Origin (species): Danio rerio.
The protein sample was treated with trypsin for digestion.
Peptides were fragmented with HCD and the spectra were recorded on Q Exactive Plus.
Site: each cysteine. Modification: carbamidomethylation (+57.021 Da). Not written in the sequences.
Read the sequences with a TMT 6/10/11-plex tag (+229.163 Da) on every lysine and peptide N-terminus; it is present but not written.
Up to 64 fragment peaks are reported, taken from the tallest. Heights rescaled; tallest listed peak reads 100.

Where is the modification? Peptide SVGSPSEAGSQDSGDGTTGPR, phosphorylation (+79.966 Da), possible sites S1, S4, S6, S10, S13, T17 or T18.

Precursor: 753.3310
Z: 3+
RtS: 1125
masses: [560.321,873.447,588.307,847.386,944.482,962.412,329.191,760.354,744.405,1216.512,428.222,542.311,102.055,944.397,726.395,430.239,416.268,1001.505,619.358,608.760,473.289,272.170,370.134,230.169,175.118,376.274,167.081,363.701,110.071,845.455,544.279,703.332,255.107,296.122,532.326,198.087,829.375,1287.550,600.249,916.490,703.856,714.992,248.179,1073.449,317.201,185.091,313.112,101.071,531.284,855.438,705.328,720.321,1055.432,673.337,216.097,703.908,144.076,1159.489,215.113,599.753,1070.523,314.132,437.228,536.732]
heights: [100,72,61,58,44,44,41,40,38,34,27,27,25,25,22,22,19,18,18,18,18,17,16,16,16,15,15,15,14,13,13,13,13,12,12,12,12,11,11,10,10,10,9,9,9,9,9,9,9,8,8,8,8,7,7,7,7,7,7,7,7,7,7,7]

It is on S10, making the peptide SVGSPSEAGS[Phospho]QDSGDGTTGPR. With the modification on S10 there is a fit to y(9)+ at 847.386 and y(10)+ at 962.412; with it on S13 there is not. What is seen for b(6)+ at 744.405, b(7)+ at 873.447 and b(8)+ at 944.482 fits S10 and does not fit S6. Ion evidence (b(4)+ at 560.321, b(7)+ at 873.447 and b(8)+ at 944.482) fits S10, not S4.

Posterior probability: 0.99
What each peak is: 101.071 imm Q, 102.055 imm E, 167.081 internal SP-H2O, 175.118 y(1)+, 185.091 internal SP, 230.169 tag ion, 272.170 y(2)+, 296.122 internal PSE-H2O, 314.132 internal PSE, 317.201 b(1)+, 329.191 y(3)+, 416.268 b(2)+, 430.239 y(4)+, 473.289 b(3)+, 531.284 y(5)+, 532.326 a(4)+, 536.732 y(11)-H2O++, 542.311 b(4)-H2O+, 560.321 b(4)+, 588.307 y(6)+, 608.760 y(13)-H3PO4++, 703.332 y(7)+, 726.395 b(6)-H2O+, 744.405 b(6)+, 760.354 y(8)+, 829.375 y(9)-H2O+, 845.455 a(7)+, 847.386 y(9)+, 855.438 b(7)-H2O+, 873.447 b(7)+, 916.490 a(8)+, 944.397 y(10)-H2O+, 944.482 b(8)+, 962.412 y(10)+, 1001.505 b(9)+, 1070.523 b(10)-H3PO4+, 1073.449 y(11)-NH3+, 1159.489 y(12)-H3PO4+, 1216.512 y(13)-H3PO4+, 1287.550 y(14)-H3PO4+